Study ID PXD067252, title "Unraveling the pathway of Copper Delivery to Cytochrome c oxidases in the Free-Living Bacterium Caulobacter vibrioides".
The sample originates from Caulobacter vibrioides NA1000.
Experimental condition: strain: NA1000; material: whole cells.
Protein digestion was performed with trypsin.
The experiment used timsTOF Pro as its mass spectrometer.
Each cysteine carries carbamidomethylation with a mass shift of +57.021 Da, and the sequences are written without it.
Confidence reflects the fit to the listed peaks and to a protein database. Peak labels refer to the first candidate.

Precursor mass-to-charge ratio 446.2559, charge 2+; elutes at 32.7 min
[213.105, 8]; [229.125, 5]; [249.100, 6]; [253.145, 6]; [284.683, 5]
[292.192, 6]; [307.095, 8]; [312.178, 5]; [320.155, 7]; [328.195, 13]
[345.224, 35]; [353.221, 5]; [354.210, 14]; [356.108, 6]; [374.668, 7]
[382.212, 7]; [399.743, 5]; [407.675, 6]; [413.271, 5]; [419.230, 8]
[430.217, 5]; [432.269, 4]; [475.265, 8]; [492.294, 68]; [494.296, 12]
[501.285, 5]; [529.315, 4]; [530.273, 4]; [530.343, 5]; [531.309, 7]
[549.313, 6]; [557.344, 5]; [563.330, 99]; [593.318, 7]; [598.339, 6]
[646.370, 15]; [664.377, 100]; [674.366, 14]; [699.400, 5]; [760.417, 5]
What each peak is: 345.22 y3 +VAR; 492.29 y4 +F; 563.33 y5 +A; 664.38 y6 +T; 328.20 y3-NH3; 475.27 y4-NH3; 646.37 y6-H2O; 382.21 b5-H2O; 419.23 int(TAFV)
Proposed sequence: GGLTAFVAR [99%]
Modified residues: none | Calculated mass: 890.4974 Da | Matched intensity: 64% | Bond coverage: 4 of 8 | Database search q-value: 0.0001 | Taxon: Caulobacter vibrioides | Neutral mass: 890.497 Da | Residues whose order the peaks leave open: G1-L3, V7-R9